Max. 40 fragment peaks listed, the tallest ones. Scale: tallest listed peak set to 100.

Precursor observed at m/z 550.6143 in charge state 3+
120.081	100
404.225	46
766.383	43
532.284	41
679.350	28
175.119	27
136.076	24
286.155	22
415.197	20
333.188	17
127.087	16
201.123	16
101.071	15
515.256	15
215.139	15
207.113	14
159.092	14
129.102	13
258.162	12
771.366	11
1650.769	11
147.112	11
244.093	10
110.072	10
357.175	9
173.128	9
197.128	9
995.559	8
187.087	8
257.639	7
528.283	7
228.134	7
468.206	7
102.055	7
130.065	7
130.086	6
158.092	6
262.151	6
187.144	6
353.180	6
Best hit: VWELQDLSFQAASR
Chance of being right: 0.99
Mods: none | Formula: C74H112N20O23 | Precursor error: +0.1 ppm | Source protein: UDP-glucose ceramide glucosyltransferase-like 1 (uggt2, E7F6G9) | Residues: 295-308 | Organism: Danio rerio
Annotation:
120.081	100 "F immonium"
404.225	46 "y4"
766.383	43 "y7"
532.284	41 "y5"
679.350	28 "y6"
175.119	27 "y1"
136.076	24 "unassigned"
286.155	22 "b2"
415.197	20 "b3"
333.188	17 "y3"
127.087	16 "unassigned"
201.123	16 "internal LS"
101.071	15 "Q immonium"
515.256	15 "y5-NH3"
215.139	15 "unassigned"
207.113	14 "unassigned"
159.092	14 "W immonium"
129.102	13 "unassigned"
258.162	12 "a2"
771.366	11 "b6"
1650.769	11 "unassigned"
147.112	11 "unassigned"
244.093	10 "internal QD"
110.072	10 "unassigned"
357.175	9 "internal LQD"
173.128	9 "internal LS-CO"
197.128	9 "unassigned"
995.559	8 "unassigned"
187.087	8 "unassigned"
257.639	7 "y5-H2O 2+"
528.283	7 "b4"
228.134	7 "unassigned"
468.206	7 "unassigned"
102.055	7 "E immonium"
130.065	7 "unassigned"
130.086	6 "unassigned"
158.092	6 "y1-NH3"
262.151	6 "y2"
187.144	6 "unassigned"
353.180	6 "unassigned"

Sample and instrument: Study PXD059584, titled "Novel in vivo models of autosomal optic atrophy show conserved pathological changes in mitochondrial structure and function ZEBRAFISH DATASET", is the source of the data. Organism of origin: Danio rerio. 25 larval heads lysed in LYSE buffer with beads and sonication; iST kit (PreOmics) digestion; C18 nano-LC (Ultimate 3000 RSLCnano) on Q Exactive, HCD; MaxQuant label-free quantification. The protease here was trypsin. Instrument | Q Exactive. These are deconvoluted peaks, so an ion of higher charge, the precursor included, can appear at its 1+ m/z.